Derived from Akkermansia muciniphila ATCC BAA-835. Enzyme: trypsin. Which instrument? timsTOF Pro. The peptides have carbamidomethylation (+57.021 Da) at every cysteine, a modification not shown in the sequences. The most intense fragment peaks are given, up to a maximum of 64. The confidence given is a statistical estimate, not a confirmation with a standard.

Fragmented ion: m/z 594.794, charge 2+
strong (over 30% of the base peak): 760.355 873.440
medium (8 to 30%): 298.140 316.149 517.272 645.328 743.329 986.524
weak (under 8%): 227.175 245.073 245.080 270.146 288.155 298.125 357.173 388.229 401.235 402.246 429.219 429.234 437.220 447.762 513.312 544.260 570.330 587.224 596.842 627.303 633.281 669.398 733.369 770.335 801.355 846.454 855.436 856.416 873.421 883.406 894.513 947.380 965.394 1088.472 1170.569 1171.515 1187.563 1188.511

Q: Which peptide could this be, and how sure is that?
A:
- DSLIDQEVNR 99%

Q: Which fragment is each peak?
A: 227.175 = internal-LI, 288.155 = a3, 298.140 = b3-H2O, 316.149 = b3, 357.173 = internal-IDQ, 388.229 = y3, 401.235 = a4, 429.234 = b4, 437.220 = y7 2+, 517.272 = y4, 544.260 = b5, 645.328 = y5, 743.329 = y6-NH3, 760.355 = y6, 801.355 = b7, 855.436 = y7-H2O, 856.416 = y7-NH3, 873.440 = y7, 883.406 = b8-NH3, 986.524 = y8

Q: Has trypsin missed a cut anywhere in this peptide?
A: None present.

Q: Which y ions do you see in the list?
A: y3, y4, y5, y6, y7 and y8.

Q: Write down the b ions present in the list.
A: b3, b4, b5 and b7.